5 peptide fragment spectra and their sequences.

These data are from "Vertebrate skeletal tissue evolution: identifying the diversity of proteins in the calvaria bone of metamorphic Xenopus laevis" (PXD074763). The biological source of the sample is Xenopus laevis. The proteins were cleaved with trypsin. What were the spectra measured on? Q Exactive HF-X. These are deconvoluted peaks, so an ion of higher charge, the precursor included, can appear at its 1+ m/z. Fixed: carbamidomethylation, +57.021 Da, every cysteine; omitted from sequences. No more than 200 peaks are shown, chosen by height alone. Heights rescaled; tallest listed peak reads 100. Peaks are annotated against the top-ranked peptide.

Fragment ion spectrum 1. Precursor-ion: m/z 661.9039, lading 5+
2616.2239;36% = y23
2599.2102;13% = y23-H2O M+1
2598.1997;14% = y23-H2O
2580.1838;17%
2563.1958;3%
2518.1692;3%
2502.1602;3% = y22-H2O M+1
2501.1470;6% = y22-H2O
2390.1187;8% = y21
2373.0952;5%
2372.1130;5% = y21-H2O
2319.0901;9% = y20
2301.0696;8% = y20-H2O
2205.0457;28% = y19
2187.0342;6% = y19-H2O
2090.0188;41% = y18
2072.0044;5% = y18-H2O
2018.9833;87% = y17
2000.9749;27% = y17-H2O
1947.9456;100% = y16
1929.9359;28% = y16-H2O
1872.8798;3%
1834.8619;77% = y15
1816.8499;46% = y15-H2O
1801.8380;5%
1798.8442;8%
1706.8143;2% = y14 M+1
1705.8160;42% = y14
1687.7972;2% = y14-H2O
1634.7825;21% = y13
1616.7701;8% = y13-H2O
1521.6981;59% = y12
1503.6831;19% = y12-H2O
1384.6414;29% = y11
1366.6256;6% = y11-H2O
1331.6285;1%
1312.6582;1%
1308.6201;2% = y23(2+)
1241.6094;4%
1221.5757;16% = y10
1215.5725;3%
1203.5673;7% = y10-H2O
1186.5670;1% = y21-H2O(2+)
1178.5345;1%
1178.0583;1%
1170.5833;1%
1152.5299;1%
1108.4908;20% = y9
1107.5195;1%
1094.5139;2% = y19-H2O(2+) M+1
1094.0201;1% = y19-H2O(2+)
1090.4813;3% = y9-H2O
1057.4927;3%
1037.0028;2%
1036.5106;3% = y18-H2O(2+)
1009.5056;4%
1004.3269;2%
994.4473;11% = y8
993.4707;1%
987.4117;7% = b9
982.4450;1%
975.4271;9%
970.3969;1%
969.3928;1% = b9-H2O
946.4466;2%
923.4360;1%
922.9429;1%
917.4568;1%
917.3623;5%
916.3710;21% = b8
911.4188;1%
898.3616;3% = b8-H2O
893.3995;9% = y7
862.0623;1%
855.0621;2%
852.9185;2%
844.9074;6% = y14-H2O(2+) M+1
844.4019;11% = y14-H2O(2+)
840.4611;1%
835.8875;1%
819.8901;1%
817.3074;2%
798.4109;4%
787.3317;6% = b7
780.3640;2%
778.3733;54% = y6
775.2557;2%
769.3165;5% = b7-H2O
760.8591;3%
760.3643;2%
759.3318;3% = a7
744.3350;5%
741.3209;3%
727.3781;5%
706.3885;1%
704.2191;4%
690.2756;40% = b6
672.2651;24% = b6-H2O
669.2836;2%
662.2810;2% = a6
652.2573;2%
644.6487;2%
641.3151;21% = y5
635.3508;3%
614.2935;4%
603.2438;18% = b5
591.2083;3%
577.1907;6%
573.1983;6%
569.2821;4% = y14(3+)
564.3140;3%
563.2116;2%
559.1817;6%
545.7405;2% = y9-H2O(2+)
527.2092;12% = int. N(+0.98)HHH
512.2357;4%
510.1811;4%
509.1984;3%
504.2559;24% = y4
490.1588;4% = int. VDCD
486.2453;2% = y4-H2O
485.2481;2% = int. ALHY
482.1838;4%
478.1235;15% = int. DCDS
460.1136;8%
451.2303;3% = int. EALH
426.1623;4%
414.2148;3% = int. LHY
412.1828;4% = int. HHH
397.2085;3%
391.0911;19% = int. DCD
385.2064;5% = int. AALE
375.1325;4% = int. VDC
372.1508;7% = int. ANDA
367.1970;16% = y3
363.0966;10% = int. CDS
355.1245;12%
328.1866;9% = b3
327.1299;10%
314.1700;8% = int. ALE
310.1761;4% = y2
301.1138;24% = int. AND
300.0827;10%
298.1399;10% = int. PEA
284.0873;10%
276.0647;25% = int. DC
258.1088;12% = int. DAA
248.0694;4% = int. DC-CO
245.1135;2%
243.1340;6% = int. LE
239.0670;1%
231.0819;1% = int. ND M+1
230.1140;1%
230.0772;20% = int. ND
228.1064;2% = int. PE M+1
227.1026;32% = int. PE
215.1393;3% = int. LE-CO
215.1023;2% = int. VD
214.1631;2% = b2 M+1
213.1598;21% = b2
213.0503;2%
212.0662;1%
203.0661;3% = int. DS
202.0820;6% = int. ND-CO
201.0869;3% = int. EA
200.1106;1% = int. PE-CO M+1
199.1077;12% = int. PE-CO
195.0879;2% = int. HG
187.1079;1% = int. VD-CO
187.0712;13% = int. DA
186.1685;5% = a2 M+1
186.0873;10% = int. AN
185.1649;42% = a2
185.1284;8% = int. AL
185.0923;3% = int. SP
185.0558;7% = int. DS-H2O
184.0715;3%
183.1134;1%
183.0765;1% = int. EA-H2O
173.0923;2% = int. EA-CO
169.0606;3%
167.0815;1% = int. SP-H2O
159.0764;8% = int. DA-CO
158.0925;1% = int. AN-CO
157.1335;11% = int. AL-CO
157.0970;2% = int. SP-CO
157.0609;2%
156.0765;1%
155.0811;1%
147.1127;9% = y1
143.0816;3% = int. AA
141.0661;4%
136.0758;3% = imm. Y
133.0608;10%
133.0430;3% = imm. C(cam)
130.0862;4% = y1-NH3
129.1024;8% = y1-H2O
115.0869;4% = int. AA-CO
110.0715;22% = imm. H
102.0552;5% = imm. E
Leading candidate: IVDCDSPEANDAALEALHYINTN(+0.98)HHHGYK
Estimated probability: 0.99
Bond coverage: 26 of 28
Measured neutral mass: 3304.483 Da
Residues the ladder does not order: I1-V2, C4-D5

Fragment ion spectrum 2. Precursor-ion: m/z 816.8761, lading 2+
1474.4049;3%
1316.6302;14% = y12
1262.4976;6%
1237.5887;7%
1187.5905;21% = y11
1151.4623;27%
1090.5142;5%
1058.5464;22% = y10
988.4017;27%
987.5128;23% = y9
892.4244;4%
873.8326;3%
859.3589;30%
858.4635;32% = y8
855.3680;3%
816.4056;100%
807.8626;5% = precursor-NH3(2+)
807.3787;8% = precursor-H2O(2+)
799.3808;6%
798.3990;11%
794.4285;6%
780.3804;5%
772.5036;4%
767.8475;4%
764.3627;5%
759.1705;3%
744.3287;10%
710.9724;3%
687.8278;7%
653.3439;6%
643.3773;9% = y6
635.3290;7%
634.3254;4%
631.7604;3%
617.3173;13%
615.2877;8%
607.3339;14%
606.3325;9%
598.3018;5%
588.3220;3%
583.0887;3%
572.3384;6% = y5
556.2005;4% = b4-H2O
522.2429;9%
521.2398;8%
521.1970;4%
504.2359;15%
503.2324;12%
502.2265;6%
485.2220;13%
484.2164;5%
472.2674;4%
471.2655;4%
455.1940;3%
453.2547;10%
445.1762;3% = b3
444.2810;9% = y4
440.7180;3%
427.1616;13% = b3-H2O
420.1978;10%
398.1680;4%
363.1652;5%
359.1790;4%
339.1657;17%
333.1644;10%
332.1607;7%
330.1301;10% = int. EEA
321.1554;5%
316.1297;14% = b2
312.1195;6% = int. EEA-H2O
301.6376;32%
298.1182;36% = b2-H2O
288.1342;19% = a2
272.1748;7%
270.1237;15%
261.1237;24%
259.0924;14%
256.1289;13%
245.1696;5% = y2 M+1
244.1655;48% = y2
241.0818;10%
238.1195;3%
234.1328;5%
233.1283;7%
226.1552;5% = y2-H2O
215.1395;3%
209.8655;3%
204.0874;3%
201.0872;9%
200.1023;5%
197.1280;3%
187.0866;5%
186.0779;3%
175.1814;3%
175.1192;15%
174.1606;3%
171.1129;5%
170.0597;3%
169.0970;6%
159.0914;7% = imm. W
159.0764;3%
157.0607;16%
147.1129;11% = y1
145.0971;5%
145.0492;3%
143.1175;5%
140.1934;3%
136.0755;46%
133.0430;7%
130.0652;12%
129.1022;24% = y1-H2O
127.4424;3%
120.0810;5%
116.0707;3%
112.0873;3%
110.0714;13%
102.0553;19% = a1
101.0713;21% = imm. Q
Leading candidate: EWEEAESQAQSLPK isolated at M+1
Estimated probability: 0.90
Bond coverage: 10 of 13
Measured neutral mass: 1631.738 Da (M+1 peak)
Residues the ladder does not order: E1-W2, S7-Q8, S11-L12

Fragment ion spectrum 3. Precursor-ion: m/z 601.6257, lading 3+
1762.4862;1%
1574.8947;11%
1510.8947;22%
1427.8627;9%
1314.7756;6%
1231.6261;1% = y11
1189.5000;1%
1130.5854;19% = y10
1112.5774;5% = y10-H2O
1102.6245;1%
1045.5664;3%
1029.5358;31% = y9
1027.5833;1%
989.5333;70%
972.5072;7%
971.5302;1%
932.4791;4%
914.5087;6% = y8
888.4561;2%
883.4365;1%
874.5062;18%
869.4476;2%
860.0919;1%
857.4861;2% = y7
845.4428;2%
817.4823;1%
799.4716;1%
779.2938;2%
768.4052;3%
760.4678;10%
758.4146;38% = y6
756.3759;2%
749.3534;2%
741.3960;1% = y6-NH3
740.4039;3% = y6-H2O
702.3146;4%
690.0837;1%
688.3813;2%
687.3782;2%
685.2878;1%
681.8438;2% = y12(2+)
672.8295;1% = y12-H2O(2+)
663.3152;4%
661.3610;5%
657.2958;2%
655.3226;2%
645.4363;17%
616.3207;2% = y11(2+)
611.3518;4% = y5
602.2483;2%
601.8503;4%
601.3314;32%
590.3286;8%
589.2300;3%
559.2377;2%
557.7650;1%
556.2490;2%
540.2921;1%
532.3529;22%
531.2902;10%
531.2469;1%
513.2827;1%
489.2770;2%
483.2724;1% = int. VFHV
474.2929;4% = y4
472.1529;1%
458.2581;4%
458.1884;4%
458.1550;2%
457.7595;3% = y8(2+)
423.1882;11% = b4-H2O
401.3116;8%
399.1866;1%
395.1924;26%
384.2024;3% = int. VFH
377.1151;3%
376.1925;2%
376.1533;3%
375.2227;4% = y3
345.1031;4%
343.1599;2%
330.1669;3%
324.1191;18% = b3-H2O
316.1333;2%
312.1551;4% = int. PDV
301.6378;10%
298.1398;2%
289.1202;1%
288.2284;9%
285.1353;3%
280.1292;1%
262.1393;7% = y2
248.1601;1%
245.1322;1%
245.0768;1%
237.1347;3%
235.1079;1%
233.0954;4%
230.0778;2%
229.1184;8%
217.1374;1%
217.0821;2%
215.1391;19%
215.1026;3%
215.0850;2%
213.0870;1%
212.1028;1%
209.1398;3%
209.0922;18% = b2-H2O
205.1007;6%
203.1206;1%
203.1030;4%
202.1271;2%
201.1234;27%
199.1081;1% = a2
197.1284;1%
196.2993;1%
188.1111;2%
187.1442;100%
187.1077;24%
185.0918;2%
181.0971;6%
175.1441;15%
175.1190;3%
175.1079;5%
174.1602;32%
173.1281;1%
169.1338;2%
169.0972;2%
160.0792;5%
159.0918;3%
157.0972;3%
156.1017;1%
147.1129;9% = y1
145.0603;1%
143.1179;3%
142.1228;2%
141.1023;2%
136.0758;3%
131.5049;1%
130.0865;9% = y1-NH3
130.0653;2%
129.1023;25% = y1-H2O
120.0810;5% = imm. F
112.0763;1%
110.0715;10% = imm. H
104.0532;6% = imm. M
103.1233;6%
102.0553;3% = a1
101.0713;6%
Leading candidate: EPDVMTTN(+0.98)GVFHVIDK
Estimated probability: 0.99
Bond coverage: 12 of 15
Measured neutral mass: 1801.855 Da
Residues the ladder does not order: E1-V4

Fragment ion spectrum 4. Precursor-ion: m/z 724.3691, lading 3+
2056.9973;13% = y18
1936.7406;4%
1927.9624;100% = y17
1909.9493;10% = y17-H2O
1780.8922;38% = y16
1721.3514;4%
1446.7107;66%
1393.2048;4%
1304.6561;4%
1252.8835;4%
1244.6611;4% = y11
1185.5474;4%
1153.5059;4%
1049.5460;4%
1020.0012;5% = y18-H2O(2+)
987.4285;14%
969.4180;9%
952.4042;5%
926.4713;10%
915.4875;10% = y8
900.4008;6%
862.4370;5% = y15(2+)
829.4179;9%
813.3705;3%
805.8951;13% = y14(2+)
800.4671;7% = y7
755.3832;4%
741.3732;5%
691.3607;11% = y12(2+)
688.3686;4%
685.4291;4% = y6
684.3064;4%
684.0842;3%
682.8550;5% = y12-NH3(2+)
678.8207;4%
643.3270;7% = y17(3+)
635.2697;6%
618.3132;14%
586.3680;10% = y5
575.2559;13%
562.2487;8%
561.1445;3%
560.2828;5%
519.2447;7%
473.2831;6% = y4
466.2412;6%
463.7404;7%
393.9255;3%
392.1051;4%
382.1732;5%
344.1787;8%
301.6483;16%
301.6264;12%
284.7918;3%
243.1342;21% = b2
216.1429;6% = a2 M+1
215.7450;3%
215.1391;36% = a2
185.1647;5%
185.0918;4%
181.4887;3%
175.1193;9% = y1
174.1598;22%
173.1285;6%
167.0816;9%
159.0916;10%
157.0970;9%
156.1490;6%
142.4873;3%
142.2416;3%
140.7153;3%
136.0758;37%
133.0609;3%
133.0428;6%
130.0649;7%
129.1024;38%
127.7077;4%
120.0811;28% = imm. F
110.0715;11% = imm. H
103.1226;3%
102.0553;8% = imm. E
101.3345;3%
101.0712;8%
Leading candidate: LEFGLNDHSNKDDVLNALR isolated at M+1
Estimated probability: 0.99
Bond coverage: 13 of 18
Protein: Cochlin (coch.L, A0A1L8FAX6)
Measured neutral mass: 2170.085 Da (M+1 peak)
Residues the ladder does not order: N6-D7, S9-K11, N16-L18

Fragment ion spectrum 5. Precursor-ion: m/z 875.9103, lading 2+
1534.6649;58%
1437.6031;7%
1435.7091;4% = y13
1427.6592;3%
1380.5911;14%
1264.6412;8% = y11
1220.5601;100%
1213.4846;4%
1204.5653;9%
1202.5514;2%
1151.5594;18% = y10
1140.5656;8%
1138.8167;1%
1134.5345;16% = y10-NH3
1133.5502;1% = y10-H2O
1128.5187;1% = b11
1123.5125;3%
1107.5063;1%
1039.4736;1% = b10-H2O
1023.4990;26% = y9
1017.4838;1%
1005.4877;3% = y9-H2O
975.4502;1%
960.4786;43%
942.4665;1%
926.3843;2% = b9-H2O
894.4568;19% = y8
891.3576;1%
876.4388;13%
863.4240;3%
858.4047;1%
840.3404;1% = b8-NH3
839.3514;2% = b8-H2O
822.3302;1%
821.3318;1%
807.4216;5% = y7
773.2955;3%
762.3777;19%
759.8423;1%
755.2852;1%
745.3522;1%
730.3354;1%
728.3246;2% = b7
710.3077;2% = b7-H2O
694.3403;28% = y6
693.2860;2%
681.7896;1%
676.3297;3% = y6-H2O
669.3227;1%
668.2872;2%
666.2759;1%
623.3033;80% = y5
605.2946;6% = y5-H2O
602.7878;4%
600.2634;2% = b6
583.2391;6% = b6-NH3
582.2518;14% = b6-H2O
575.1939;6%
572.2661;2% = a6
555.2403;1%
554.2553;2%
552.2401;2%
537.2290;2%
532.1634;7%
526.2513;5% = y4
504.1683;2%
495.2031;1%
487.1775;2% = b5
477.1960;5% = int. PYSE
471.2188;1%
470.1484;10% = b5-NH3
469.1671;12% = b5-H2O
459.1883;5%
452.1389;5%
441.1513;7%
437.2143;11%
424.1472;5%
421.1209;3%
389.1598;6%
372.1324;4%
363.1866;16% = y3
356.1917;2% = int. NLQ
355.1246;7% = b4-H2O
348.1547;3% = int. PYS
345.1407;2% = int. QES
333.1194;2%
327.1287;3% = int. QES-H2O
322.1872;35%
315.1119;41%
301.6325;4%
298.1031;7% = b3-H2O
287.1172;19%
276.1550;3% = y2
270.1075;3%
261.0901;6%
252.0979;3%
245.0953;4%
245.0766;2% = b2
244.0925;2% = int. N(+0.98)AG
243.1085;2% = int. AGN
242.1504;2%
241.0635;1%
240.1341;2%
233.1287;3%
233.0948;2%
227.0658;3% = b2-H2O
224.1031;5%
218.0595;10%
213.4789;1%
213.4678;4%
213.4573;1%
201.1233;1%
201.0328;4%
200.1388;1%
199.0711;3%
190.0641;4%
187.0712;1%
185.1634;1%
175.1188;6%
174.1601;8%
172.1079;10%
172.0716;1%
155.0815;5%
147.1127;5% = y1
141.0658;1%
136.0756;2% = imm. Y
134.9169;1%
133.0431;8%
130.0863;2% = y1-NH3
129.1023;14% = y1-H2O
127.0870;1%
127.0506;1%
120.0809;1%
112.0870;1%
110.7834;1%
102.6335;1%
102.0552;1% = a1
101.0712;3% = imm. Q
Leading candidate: EN(+0.98)AGNLQESLAPYSEK
Estimated probability: 0.98
Bond coverage: 13 of 15
Measured neutral mass: 1749.806 Da
Residues the ladder does not order: E1-N2, G4-N5